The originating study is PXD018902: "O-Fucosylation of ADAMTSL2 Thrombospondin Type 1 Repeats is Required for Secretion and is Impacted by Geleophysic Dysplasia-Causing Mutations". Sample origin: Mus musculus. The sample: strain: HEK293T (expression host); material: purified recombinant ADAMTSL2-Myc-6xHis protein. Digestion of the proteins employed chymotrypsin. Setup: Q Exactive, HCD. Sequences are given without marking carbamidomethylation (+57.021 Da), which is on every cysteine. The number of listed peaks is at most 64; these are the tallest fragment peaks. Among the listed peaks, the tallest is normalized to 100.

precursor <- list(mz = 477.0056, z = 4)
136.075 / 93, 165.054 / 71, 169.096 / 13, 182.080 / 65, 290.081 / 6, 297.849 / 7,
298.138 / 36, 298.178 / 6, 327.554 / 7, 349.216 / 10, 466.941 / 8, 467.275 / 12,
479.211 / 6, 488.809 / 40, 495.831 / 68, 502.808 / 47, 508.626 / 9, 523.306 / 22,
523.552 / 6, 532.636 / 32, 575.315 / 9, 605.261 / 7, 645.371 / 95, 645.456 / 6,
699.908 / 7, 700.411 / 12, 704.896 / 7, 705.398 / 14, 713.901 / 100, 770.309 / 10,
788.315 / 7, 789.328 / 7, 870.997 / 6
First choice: KRQRQPPLLGDHPAEY, 99%
Molecular formula: C84H133N27O24
Mass error: -4.4 ppm
Bonds covered: 8 of 15
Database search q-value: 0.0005
Taxon: Mus musculus
Observed mass: 1903.993 Da
Specificity: one end was not made by the enzyme
Residues whose order the peaks leave open: K1-Q5, G10-D11, A14-E15
Interpreted peaks: {"y1": 182.080, "y4": 479.211, "y7": 788.315, "b5^2": 349.216, "b7^3": 297.849, "b8^2": 502.808, "b11^2": 645.371, "b12^2": 713.901, "b13^3": 508.626, "b15^3": 575.315, "y7-H2O": 770.309, "b12-H2O^2": 704.896, "b12-NH3^2": 705.398, "int PA": 169.096, "int PAE": 298.138, "Imm-Y": 136.075}